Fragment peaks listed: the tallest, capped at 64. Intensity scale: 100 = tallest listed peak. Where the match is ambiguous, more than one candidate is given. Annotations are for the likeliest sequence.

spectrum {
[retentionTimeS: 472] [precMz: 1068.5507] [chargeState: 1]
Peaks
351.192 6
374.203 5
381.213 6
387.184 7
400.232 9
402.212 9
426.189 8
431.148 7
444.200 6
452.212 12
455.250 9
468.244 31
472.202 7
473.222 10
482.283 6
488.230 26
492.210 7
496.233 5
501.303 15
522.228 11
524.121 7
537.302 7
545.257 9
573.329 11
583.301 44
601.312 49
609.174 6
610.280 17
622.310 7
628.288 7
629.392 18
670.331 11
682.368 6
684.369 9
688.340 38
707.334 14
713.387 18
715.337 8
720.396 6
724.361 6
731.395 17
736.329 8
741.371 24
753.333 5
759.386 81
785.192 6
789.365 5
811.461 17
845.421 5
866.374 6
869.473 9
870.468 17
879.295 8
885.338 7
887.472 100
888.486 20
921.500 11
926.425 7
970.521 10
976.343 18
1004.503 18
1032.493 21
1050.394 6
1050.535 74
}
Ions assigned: 887.472 is b8 | 759.386 is b7 | 1050.535 is precursor-H2O | 601.312 is b5 | 583.301 is b5-H2O | 688.340 is b6 | 468.244 is y4 | 488.230 is b4 | 741.371 is b7-H2O | 888.486 is b8 M+1 | 731.395 is a7 | 921.500 is y8-H2O | 670.331 is b6-H2O | 869.473 is b8-H2O | 387.184 is b3 | 682.368 is y6 | 381.213 is y3
Top hit: EEKTISAKY
How sure: 99%
Calculated mass: 1067.5499 Da
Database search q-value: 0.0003
Order not fixed by the main ion series: E1-K3

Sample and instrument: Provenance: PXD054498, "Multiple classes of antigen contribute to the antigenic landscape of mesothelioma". The biological material was derived from Homo sapiens. Sample conditions: material: pleural effusion cells; clinical group: epithelioid malignant pleural mesothelioma; extract: HLA class I peptides (W6/32 immunoprecipitation). Protease digestion: not performed. The data come from Bruker Daltonics timsTOF series.